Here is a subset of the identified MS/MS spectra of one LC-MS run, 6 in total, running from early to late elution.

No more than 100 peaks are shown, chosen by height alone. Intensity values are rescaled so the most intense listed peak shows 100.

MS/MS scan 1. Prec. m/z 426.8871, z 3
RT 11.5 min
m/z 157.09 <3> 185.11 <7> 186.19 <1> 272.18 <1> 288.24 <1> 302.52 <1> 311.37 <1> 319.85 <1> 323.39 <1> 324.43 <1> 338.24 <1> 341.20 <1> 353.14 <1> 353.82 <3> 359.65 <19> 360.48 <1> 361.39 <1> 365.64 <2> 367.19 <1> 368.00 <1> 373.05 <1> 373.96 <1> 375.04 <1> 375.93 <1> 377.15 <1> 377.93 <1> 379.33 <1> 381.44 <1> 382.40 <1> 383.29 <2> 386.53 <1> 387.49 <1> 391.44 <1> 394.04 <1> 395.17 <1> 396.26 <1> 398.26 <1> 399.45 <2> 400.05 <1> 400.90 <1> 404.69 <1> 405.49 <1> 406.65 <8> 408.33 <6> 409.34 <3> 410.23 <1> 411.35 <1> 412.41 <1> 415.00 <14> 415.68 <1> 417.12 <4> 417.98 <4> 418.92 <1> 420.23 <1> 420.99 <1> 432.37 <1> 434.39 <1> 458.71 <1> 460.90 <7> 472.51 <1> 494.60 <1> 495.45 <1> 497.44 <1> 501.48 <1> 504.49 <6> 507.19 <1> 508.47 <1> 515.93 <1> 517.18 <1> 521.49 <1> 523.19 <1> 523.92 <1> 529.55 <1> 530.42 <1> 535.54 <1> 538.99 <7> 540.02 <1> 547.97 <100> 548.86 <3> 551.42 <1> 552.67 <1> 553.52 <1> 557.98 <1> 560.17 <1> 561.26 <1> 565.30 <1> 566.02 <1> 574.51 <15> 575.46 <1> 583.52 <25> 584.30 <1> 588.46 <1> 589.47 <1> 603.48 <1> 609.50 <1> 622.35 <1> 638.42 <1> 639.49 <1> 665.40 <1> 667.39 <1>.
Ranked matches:
1) IASSGLKDQM(+15.99)GR (90%)
Fragment ions:
| m/z | ion |
|---|---|
| 460.90 | y8++ |
| 504.49 | y9++ |
| 547.97 | y10++ |
| 583.52 | y11++ |
| 185.11 | b2 |
| 359.65 | y10-H2O+++ |
| 574.51 | y11-H2O++ |

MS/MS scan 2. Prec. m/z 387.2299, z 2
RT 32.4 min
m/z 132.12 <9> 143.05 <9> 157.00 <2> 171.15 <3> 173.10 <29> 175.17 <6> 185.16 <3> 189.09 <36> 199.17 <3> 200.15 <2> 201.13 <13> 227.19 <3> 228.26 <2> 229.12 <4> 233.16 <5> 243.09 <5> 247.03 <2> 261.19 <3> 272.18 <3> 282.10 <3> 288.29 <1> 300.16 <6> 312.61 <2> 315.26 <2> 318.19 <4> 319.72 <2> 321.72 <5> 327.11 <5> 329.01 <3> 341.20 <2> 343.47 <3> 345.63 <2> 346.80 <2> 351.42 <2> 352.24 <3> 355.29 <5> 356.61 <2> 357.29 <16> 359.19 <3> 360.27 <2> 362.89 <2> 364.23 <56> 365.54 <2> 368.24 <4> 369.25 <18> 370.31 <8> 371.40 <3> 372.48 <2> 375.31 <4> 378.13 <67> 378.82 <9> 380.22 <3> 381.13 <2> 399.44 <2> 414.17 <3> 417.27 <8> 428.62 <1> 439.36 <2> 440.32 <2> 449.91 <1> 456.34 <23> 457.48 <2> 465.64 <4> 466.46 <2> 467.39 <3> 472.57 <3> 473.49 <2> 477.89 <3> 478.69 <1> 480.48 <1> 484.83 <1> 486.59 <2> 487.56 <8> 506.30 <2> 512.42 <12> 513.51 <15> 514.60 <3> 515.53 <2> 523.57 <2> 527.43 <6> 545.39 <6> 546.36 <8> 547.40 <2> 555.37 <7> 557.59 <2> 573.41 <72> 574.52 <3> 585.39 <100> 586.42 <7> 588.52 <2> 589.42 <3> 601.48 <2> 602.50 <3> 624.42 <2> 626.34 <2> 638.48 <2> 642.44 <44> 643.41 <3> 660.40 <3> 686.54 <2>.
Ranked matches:
1) SLRVEGL (99%)
Fragment ions:
| m/z | ion |
|---|---|
| 132.12 | y1 |
| 189.09 | y2 |
| 318.19 | y3 |
| 417.27 | y4 |
| 573.41 | y5 |
| 201.13 | b2 |
| 357.29 | b3 |
| 456.34 | b4 |
| 585.39 | b5 |
| 642.44 | b6 |
| 171.15 | y2-H2O |
| 300.16 | y3-H2O |
| 555.37 | y5-H2O |
| 624.42 | b6-H2O |
| 173.10 | a2 |
| 378.13 | precursor-H2O++ |
| 457.48 | b4 isotope |
| 574.52 | y5 isotope |
| 586.42 | b5 isotope |
| 643.41 | b6 isotope |

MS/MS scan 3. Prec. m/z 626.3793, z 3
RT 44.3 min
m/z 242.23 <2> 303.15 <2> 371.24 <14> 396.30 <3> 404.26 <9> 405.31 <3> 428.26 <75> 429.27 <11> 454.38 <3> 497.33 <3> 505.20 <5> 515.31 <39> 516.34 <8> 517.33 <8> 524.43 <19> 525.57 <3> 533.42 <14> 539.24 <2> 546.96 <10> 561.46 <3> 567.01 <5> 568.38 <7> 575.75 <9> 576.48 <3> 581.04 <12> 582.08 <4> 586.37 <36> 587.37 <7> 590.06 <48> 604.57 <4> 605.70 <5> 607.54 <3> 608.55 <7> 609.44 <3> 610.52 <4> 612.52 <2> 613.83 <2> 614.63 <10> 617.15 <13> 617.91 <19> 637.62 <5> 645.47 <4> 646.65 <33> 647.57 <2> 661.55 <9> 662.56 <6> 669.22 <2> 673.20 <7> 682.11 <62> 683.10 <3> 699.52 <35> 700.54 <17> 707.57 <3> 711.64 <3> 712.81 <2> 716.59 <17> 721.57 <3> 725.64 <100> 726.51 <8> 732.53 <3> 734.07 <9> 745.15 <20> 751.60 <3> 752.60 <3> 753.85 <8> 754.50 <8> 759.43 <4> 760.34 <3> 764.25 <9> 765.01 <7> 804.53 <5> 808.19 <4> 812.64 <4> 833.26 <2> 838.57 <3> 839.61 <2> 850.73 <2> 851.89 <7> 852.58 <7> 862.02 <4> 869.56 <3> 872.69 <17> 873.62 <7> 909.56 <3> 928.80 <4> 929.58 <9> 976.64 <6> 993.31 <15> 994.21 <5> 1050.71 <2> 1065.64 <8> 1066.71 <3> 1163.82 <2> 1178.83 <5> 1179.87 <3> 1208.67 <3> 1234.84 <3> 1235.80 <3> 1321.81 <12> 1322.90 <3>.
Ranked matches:
1) VILKPAVEGTGIIASGPVR (99%)
Fragment ions:
| m/z | ion |
|---|---|
| 371.24 | y3 |
| 428.26 | y4 |
| 515.31 | y5 |
| 586.37 | y6 |
| 699.52 | y7 |
| 812.64 | y8 |
| 869.56 | y9 |
| 721.57 | b7 |
| 1065.64 | b11 |
| 1178.83 | b12 |
| 590.06 | b12++ |
| 646.65 | b13++ |
| 682.11 | b14++ |
| 725.64 | b15++ |
| 497.33 | y5-H2O |
| 568.38 | y6-H2O |
| 524.43 | b11-H2O++ |
| 581.04 | b12-H2O++ |
| 716.59 | b15-H2O++ |
| 745.15 | b16-H2O++ |
| 533.42 | b5-H2O or b11++ |
| 429.27 | y4 isotope |
| 516.34 | y5 isotope |
| 587.37 | y6 isotope |
| 700.54 | y7 isotope |
| 1066.71 | b11 isotope |
| 1179.87 | b12 isotope |

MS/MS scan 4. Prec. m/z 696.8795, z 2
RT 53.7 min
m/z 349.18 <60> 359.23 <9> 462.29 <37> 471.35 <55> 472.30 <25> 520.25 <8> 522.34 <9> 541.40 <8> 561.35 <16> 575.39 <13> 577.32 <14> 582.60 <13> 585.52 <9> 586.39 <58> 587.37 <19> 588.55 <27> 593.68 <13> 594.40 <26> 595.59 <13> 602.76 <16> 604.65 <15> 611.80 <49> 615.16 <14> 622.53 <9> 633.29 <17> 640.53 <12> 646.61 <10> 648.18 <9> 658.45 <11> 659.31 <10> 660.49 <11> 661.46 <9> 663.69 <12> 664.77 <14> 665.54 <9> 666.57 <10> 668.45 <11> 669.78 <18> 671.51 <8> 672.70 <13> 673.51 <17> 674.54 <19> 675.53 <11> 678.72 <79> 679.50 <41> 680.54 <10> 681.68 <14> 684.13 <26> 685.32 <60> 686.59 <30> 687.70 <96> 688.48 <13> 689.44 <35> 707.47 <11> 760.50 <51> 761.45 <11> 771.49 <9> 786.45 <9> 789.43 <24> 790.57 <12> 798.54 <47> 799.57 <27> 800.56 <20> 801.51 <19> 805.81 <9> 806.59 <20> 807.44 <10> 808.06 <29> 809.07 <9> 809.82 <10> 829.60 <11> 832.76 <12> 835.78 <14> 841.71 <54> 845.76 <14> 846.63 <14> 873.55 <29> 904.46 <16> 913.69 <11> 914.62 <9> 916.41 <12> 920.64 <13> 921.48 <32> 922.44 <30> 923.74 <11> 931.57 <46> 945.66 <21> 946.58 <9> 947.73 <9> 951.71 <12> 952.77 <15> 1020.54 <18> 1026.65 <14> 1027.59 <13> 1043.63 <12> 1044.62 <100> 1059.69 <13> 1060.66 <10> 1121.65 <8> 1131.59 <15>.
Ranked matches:
1) AVTTM(+15.99)LANILSSR (99%)
Fragment ions:
| m/z | ion |
|---|---|
| 349.18 | y3 |
| 462.29 | y4 |
| 575.39 | y5 |
| 689.44 | y6 |
| 760.50 | y7 |
| 873.55 | y8 |
| 1020.54 | y9 |
| 1121.65 | y10 |
| 611.80 | y11++ |
| 520.25 | b5 |
| 633.29 | b6 |
| 931.57 | b9 |
| 1044.62 | b10 |
| 1131.59 | b11 |
| 1026.65 | b10-H2O |
| 687.70 | precursor-H2O++ |
| 761.45 | y7 isotope |

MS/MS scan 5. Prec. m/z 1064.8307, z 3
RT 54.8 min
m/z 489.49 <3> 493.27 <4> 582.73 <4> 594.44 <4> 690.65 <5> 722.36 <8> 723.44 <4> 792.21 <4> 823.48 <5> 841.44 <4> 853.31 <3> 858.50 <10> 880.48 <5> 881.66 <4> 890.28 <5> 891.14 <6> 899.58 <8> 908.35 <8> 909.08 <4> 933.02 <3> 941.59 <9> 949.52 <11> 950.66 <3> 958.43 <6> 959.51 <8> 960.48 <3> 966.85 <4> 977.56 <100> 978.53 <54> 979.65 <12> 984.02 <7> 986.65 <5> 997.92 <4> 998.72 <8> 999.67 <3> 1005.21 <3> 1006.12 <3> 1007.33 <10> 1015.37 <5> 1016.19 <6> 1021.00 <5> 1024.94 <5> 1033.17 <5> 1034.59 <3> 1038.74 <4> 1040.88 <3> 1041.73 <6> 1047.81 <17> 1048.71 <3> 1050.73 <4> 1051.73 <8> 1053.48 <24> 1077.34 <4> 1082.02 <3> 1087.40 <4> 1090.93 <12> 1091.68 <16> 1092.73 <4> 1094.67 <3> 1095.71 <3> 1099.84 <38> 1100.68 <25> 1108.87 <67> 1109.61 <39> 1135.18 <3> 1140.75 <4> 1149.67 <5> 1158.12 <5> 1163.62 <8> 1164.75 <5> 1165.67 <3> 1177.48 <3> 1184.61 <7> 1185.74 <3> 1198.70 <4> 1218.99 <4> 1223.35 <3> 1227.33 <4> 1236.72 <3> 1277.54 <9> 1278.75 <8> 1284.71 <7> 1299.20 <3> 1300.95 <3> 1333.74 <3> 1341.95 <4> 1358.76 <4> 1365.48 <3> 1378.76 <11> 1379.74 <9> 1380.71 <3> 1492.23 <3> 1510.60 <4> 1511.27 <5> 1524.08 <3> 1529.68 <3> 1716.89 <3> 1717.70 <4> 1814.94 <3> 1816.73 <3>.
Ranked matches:
1) AFTGLHGNGTLDSSGNADVTNWPGTGATGGGFR (90%)
Fragment ions:
| m/z | ion |
|---|---|
| 493.27 | y5 |
| 594.44 | y6 |
| 722.36 | y8 |
| 823.48 | y9 |
| 880.48 | y10 |
| 977.56 | y11 |
| 1163.62 | y12 |
| 1277.54 | y13 |
| 1378.76 | y14 |
| 1005.21 | y21++ |
| 1184.61 | b12 |
| 1358.76 | b14 |
| 1529.68 | b16 |
| 858.50 | b18++ |
| 1814.94 | b19 |
| 908.35 | b19++ |
| 1108.87 | b22++ |
| 959.51 | y11-H2O |
| 1053.48 | y22-H2O++ |
| 949.52 | b20-H2O++ |
| 1007.33 | b21-NH3++ |
| 1099.84 | b22-H2O++ |
| 723.44 | y8 isotope |
| 978.53 | y11 isotope |
| 1164.75 | y12 isotope |
| 1379.74 | y14 isotope |

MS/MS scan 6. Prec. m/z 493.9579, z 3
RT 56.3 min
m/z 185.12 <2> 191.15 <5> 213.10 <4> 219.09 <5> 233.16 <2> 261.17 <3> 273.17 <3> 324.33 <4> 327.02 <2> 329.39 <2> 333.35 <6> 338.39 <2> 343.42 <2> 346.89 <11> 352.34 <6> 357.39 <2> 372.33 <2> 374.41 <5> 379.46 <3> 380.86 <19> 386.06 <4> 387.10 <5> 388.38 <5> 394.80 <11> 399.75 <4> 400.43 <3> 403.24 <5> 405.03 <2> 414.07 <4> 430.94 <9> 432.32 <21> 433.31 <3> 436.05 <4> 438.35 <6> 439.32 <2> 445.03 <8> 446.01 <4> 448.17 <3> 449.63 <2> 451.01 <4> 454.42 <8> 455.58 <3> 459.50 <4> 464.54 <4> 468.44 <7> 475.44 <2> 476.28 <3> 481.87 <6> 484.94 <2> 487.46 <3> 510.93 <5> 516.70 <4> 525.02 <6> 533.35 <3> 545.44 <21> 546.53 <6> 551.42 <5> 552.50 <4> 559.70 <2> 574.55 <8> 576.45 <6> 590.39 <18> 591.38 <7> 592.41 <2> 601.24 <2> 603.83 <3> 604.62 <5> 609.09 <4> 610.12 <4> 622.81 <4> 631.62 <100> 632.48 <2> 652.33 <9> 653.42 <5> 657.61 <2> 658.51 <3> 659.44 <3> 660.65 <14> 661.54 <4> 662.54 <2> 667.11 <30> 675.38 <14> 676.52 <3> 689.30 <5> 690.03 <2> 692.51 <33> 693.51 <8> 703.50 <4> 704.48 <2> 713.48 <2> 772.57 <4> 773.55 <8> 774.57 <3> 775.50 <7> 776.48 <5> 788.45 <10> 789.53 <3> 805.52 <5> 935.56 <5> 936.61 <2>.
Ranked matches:
1) FANDKVLFLVSVK (99%)
Fragment ions:
| m/z | ion |
|---|---|
| 432.32 | y4 |
| 545.44 | y5 |
| 692.51 | y6 |
| 346.89 | y6++ |
| 805.52 | y7 |
| 631.62 | y11++ |
| 667.11 | y12++ |
| 445.03 | y12+++ |
| 219.09 | b2 |
| 448.17 | b4 |
| 675.38 | b6 |
| 788.45 | b7 |
| 935.56 | b8 |
| 191.15 | a2 |
| 433.31 | y4 isotope |
| 546.53 | y5 isotope |
| 676.52 | b6 isotope |
| 693.51 | y6 isotope |
| 789.53 | b7 isotope |
| 936.61 | b8 isotope |

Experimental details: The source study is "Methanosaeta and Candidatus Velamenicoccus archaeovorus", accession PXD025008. Sample conditions: run type: fraction series; organism: Methanosaeta and Candidatus Velamenicoccus archaeovorus (enrichment culture); material: cells; medium: methanogenic medium with limonene as carbon source; fraction: gel slice 10. The enzyme used for digestion was trypsin. Measured on LTQ Orbitrap Velos (CID). Fragment m/z values are accurate only to about 0.5.